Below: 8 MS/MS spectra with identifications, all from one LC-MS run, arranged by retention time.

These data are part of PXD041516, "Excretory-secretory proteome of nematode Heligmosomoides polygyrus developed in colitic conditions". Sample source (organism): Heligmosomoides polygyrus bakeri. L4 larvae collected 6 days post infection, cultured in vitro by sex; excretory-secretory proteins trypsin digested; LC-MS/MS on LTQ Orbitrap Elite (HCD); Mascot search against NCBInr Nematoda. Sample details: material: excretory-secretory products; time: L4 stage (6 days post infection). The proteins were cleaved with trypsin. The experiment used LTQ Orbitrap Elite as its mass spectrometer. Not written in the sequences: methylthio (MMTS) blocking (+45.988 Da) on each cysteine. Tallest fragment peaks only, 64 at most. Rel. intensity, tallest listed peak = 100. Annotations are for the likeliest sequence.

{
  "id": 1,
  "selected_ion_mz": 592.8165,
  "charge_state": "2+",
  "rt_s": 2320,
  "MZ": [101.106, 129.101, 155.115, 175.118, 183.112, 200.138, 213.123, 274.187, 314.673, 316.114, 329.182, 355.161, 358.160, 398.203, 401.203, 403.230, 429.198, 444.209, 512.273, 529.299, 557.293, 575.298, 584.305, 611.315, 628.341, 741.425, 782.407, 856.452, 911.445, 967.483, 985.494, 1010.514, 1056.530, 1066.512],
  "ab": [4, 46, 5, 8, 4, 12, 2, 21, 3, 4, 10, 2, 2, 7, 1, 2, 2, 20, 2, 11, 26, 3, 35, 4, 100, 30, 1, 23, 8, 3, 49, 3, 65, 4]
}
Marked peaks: 628.34 [y5], 1056.53 [y9], 985.49 [y8], 584.31 [p-NH3++], 741.43 [y6], 557.29 [b5], 856.45 [y7], 274.19 [y2], 444.21 [b4], 200.14 [b2], 529.30 [a5], 329.18 [b3], 175.12 [y1], 911.45 [b8], 101.11 [a1], 183.11 [b2-NH3], 611.32 [y5-NH3], 316.11 [internal-AED], 967.48 [y8-H2O], 1010.51 [b9], 314.67 [y5++], 403.23 [y3], 358.16 [internal-EDI], 429.20 [internal-AEDI], 355.16 [internal-PQE], 782.41 [b7]
Peptide call: KAEDIPQEVR 99%

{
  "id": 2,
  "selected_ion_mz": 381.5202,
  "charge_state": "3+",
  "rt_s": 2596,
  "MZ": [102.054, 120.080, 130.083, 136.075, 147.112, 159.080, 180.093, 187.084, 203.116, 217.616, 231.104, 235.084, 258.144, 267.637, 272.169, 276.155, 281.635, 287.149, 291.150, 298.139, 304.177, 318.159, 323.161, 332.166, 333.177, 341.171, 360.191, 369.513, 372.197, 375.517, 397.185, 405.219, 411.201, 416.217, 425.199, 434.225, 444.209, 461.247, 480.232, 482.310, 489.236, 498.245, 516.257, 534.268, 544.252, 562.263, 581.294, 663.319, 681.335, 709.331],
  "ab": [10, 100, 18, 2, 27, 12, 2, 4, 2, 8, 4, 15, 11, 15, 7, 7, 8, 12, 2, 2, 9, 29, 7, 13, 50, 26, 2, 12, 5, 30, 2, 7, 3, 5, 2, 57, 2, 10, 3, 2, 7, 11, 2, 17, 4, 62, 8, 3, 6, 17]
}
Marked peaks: 120.08 [immonium F], 562.26 [b4], 434.23 [y4], 333.18 [y3], 375.52 [p-H2O+++], 147.11 [y1], 534.27 [a4], 709.33 [b5], 287.15 [b2-NH3], 258.14 [y2-H2O], 498.25 [y8++], 102.05 [immonium E], 304.18 [b2], 281.64 [b4++], 581.29 [y5], 217.62 [y4++], 276.16 [y2], 489.24 [y8-H2O++], 681.34 [a5], 416.22 [y4-H2O], 544.25 [b4-H2O], 425.20 [b7-H2O++], 291.15 [y5++]
Peptide call: FREEFTGEK 99%

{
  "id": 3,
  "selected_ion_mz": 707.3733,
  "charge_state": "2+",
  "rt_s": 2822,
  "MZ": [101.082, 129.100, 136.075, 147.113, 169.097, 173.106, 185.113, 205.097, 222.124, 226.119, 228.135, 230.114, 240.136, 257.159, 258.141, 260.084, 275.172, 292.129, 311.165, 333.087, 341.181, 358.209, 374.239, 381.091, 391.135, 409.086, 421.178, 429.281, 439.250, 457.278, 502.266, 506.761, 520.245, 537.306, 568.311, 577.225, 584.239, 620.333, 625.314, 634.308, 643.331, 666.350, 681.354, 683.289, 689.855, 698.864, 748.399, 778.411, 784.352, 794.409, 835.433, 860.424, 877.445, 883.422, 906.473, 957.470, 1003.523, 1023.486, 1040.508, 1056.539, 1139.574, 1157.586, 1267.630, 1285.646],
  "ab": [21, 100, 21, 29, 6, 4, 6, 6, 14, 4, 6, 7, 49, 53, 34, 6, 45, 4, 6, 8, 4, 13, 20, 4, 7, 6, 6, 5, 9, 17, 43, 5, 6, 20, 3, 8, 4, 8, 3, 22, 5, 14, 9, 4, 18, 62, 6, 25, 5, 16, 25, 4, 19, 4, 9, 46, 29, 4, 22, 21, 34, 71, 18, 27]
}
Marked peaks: 1157.59 [y9], 698.86 [p-NH3++], 257.16 [b2], 240.14 [b2-NH3], 957.47 [y7], 275.17 [y2], 1139.57 [b9], 147.11 [y1], 1285.65 [y10], 1040.51 [b8], 136.08 [immonium Y], 1056.54 [y8], 374.24 [y3], 537.31 [y4], 877.45 [b7], 1267.63 [b10], 457.28 [b4], 794.41 [y6], 666.35 [y5], 358.21 [b3], 230.11 [internal-QT], 520.25 [internal-VYQE], 748.40 [b6], 228.14 [internal-VQ], 429.28 [a4], 643.33 [y10++], 292.13 [internal-YQ], 1023.49 [b8-NH3], 341.18 [b3-NH3], 860.42 [b7-NH3], 584.24 [internal-YQEY], 625.31 [b10-H2O++]
Peptide call: KQTVYQEYVQK 99%

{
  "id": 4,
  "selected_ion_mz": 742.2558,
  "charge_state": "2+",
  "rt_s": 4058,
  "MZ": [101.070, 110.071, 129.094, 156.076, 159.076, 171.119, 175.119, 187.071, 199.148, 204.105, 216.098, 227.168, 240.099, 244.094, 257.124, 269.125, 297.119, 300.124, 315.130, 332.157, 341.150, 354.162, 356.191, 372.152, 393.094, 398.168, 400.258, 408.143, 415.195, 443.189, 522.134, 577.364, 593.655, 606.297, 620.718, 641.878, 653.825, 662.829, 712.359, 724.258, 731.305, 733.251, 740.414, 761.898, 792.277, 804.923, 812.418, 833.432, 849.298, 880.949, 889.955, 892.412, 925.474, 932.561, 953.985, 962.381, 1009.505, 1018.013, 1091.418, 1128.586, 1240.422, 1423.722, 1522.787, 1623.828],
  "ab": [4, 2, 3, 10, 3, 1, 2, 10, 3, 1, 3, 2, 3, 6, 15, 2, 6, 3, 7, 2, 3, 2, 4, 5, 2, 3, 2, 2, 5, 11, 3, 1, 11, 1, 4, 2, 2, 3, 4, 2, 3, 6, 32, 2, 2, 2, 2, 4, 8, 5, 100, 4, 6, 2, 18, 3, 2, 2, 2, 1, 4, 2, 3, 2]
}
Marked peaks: 849.30 [y7], 244.09 [b2], 733.25 [p-H2O++], 620.72 [y10++], 1240.42 [y10], 962.38 [y8], 216.10 [a2], 522.13 [b4], 393.09 [b3], 110.07 [immonium H], 1091.42 [y9], 175.12 [y1], 792.28 [y6]
Peptide call: NECELGTHDCDR 90%

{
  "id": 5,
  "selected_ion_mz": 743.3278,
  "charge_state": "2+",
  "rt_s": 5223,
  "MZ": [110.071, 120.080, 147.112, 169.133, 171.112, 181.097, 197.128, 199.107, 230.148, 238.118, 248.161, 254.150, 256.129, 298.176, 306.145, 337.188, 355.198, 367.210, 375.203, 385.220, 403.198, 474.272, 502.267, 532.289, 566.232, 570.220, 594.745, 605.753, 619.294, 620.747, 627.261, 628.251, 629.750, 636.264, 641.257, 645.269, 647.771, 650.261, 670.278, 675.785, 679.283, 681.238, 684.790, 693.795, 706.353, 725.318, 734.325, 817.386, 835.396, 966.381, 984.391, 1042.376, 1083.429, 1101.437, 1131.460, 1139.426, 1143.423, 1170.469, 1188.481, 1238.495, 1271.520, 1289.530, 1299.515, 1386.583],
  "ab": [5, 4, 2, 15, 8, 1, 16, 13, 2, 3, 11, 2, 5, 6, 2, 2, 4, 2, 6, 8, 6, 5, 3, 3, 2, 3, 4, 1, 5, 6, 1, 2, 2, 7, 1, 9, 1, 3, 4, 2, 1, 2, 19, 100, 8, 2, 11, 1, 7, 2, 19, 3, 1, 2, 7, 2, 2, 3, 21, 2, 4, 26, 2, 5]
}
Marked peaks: 693.80 [y12++], 1289.53 [y11], 1188.48 [y10], 684.79 [y12-H2O++], 984.39 [y8], 197.13 [b2], 169.13 [a2], 199.11 [internal-PT], 248.16 [y2], 734.33 [p-H2O++], 645.27 [y11++], 385.22 [y3], 171.11 [internal-PT-CO], 706.35 [y6], 1131.46 [y9], 636.26 [y11-H2O++], 835.40 [y7], 403.20 [internal-PTGF], 298.18 [b3], 110.07 [immonium H], 1386.58 [y12], 474.27 [a5], 256.13 [internal-PTG], 355.20 [b4], 594.75 [y10++], 670.28 [b12++], 120.08 [immonium F], 1271.52 [y11-H2O], 238.12 [internal-PTG-H2O], 502.27 [b5], 532.29 [y4], 1170.47 [y10-H2O], 966.38 [y8-H2O], 147.11 [y1], 367.21 [y3-H2O], 566.23 [y9++], 1238.50 [b11], 1101.44 [b10], 306.15 [internal-TGF], 681.24 [internal-PTGFCE], 230.15 [y2-H2O], 337.19 [b4-H2O], 817.39 [y7-H2O], 1083.43 [b10-H2O], 181.10 [internal-PT-H2O]
Peptide call: VPTGFCESSFHTK 99%

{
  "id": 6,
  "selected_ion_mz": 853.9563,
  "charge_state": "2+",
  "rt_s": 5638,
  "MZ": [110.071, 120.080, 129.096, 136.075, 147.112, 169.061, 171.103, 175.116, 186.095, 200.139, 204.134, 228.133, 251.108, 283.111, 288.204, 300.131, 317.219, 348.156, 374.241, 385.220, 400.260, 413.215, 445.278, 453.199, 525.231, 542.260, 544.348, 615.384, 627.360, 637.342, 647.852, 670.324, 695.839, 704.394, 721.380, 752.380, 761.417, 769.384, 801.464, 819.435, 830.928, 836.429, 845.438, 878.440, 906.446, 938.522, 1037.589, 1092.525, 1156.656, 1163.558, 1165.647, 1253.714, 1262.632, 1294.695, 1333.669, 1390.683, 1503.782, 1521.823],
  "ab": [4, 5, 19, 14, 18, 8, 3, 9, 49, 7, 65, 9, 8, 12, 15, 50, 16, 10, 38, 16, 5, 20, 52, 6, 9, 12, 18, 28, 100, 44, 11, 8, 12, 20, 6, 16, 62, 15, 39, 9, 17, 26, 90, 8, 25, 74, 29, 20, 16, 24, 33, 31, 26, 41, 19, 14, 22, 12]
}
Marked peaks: 845.44 [p-NH3++], 938.52 [y9], 204.13 [y2], 761.42 [y14++], 445.28 [y5], 300.13 [b3], 1294.70 [y12], 801.46 [y8], 374.24 [y4], 1165.65 [y11], 1037.59 [y10], 615.38 [y7], 1262.63 [b11], 906.45 [b8], 1163.56 [b10], 1503.78 [b14], 704.39 [y13++], 413.22 [b4], 1092.53 [b9], 1333.67 [b12], 147.11 [y1], 544.35 [y6], 385.22 [a4], 317.22 [y3], 769.38 [b7], 1390.68 [b13], 1521.82 [y14], 695.84 [b13++], 542.26 [b5], 647.85 [y12++], 228.13 [internal-NL], 525.23 [b5-NH3], 670.32 [b6], 169.06 [b2-NH3], 200.14 [internal-NL-CO], 110.07 [immonium H]
Peptide call: GQNLEQVHWAVAGLGK 99%

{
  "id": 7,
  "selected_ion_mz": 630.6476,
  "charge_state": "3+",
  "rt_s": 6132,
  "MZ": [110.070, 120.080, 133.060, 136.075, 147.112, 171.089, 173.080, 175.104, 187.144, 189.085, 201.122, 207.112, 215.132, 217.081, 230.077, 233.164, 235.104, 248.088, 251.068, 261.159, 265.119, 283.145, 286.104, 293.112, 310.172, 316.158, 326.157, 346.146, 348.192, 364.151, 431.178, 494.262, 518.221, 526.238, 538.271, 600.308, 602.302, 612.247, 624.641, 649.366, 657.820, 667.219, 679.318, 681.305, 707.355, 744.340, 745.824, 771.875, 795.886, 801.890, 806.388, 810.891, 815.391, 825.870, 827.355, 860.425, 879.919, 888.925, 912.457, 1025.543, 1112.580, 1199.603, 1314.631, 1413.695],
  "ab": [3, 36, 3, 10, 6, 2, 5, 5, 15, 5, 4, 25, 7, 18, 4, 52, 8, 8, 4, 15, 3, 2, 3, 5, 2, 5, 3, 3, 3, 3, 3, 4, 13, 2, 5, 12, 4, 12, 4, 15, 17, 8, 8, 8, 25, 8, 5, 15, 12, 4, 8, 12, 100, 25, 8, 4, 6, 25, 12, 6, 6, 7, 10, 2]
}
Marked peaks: 815.39 [y14++], 233.16 [a2], 120.08 [immonium F], 707.36 [y12++], 888.93 [y15++], 217.08 [internal-SE], 657.82 [y11++], 771.88 [y13++], 261.16 [b2], 600.31 [y10++], 912.46 [y7], 136.08 [immonium Y], 1314.63 [y11], 806.39 [y14-H2O++], 1199.60 [y10], 1112.58 [y9], 879.92 [y15-H2O++], 1025.54 [y8], 147.11 [y1], 189.09 [internal-SE-CO], 624.64 [p-H2O+++], 494.26 [y4], 201.12 [internal-SL], 348.19 [b3], 431.18 [internal-SEVD], 364.15 [internal-FSE], 310.17 [y2], 1413.70 [y12]
Peptide call: LFSEVDSSLFDRPSYK 99%

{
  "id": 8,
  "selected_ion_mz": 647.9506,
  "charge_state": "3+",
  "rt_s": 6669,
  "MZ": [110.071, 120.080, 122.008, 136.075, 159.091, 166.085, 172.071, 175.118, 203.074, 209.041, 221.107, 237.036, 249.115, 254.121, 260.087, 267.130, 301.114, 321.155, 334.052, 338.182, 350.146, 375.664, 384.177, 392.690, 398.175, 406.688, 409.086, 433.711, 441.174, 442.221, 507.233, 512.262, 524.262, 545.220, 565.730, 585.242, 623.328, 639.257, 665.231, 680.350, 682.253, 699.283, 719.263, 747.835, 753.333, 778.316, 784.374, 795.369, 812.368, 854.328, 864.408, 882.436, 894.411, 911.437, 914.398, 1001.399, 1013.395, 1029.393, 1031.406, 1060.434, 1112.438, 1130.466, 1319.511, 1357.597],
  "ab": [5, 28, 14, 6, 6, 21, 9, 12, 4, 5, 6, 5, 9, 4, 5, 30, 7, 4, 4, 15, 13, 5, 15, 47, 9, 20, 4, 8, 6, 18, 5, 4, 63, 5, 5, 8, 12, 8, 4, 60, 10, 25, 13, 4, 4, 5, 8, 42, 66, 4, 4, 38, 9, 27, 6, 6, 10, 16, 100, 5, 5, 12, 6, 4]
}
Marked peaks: 1031.41 [y8], 812.37 [b7], 524.26 [y3], 680.35 [y5], 795.37 [y6], 120.08 [immonium F], 911.44 [b8], 699.28 [b6], 406.69 [b7++], 338.18 [y2], 350.15 [b6++], 1130.47 [y9], 623.33 [y4], 175.12 [y1], 682.25 [b6-NH3], 1013.40 [y8-H2O], 894.41 [b8-NH3], 398.18 [b7-NH3++], 172.07 [b2], 585.24 [b5], 784.37 [a7], 301.11 [b3], 159.09 [immonium W], 136.08 [immonium Y], 1319.51 [b12], 914.40 [y15++], 507.23 [y3-NH3], 110.07 [immonium H], 209.04 [internal-CS-CO], 237.04 [internal-CS], 260.09 [internal-SDG], 1060.43 [b9], 864.41 [y7-H2O], 254.12 [y3-NH3++], 321.16 [y2-NH3], 747.84 [y12++], 409.09 [internal-CSDG], 512.26 [internal-FHNL], 1357.60 [y11]
Peptide call: NGEFHNLVCSDGVWYR 99%